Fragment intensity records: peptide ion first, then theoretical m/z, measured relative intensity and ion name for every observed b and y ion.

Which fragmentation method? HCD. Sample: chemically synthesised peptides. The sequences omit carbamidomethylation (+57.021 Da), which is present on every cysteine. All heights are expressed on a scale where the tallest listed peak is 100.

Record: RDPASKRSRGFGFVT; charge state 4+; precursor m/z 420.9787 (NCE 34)
120.066 80 y1
272.135 62 b2
352.200 2 b9+++
369.188 3 b3
371.207 2 b10+++
406.230 2 b7++
414.563 1 y11+++
420.230 2 b11+++
439.237 68 b12+++
440.225 3 b4
449.746 1 b8++
488.260 100 b13+++
521.283 13 b14+++
527.797 1 b9++
556.308 1 b10++
629.842 1 b11++
655.352 2 b6
658.353 14 b12++
731.887 16 b13++

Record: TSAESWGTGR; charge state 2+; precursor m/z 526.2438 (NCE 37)
175.119 12 y1
189.087 22 b2
232.140 6 y2
260.124 6 b3
288.648 1 y5++
333.188 7 y3
389.167 2 b4
390.210 51 y4
576.289 44 y5
663.321 100 y6
792.363 52 y7
863.401 64 y8
950.433 16 y9

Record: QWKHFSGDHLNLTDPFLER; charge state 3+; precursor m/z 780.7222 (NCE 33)
175.119 16 y1
661.367 100 y5
677.859 2 y11++
776.394 9 y6
877.441 18 y7
880.934 3 y15++
949.463 15 y16++
986.448 2 b8
990.525 13 y8
1013.511 6 y17++
1104.568 30 y9
1106.550 2 y18++
1217.652 8 y10

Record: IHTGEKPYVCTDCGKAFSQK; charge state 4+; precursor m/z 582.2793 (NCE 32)
147.113 22 y1
251.150 100 b2
275.171 4 y2
309.157 1 y8+++
352.198 12 b3
354.706 3 y6++
362.203 13 y3
383.216 3 y7++
409.219 1 b4
434.525 1 y11+++
463.232 35 y8++
463.740 20 b8++
509.272 12 y4
513.274 4 b9++
520.745 4 y9++
538.262 7 b5
554.253 86 y14+++
571.269 9 y10++
580.309 31 y5
593.290 2 b10++
596.952 6 y15+++
606.615 1 b16+++
651.284 33 y11++
658.973 11 y17+++
666.357 5 b6
684.649 3 b18+++
692.656 72 y18+++
700.818 23 y12++
701.327 21 b12++
708.404 3 y6
727.335 3 b19+++
738.342 6 y19+++
765.425 10 y7
781.342 1 b13++
782.350 13 y13++
809.853 4 b14++
830.877 43 y14++
894.924 3 y15++
909.419 2 b16++
925.456 9 y8
926.473 5 b8
987.956 1 y17++
1025.542 1 b9
1040.483 7 y9
1141.531 7 y10
1301.561 5 y11
1400.630 2 y12
1401.647 1 b12

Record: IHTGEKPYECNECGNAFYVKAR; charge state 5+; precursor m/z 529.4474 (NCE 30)
175.119 9 y1
246.156 11 y2
251.150 47 b2
318.695 8 y5++
352.198 6 b3
374.251 25 y3
392.229 24 y6++
395.866 7 y10+++
427.748 28 y7++
463.740 14 b8++
473.319 32 y4
484.769 20 y8++
513.280 100 y9++
528.261 24 b9++
538.262 13 b5
593.295 54 y10++
608.277 16 b10++
636.383 46 y5
665.298 14 b11++
729.820 17 b12++
783.451 32 y6
854.488 10 y7

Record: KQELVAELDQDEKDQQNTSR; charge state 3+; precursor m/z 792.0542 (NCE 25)
175.119 8 y1
257.161 12 b2
262.151 4 y2
363.199 3 y3
386.203 11 b3
477.242 8 y4
488.744 13 y8++
499.287 13 b4
553.265 40 y9++
598.356 26 b5
605.300 6 y5
610.779 7 y10++
635.320 3 b11++
669.393 9 b6
674.808 48 y11++
732.321 16 y12++
733.359 21 y6
788.864 31 y13++
798.436 10 b7
821.402 24 b14++
848.386 31 y7
853.385 17 y14++
885.431 4 b15++
888.903 68 y15++
911.520 7 b8
938.438 46 y16++
976.481 9 y8
994.980 31 y17++
1026.547 24 b9
1059.501 93 y18++
1105.523 5 y9
1123.530 100 y19++
1220.550 7 y10
1269.632 17 b11
1348.609 4 y11
1398.675 6 b12
1776.799 5 y15